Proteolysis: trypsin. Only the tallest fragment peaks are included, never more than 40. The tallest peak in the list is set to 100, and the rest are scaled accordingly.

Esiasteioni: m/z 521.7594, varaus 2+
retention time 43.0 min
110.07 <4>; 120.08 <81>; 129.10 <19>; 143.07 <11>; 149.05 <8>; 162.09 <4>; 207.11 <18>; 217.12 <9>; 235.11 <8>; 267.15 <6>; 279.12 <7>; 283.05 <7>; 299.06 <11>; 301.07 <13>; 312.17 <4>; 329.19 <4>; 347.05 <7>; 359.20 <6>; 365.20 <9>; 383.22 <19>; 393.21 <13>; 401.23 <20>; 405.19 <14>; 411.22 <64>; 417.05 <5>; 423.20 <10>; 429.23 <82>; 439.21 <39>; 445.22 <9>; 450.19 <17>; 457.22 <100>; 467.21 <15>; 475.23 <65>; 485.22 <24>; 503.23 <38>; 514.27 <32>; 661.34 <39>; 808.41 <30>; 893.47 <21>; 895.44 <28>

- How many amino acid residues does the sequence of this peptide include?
  9 amino acid residues.

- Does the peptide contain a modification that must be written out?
  No, there is none to report.

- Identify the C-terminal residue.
  It is arginine (R).

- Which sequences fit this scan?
  FSFFGQGPR (99%)

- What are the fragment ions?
  329.19 (y3); 514.27 (y5); 661.34 (y6); 808.41 (y7); 895.44 (y8); 235.11 (b2); 312.17 (y3-NH3); 207.11 (a2); 120.08 (immonium F)

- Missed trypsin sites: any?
  None were missed.

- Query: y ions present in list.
  y3, y5, y6, y7 and y8.

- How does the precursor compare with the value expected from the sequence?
  The theoretical value, m/z 521.7589, yields a relative error of +1.0 ppm.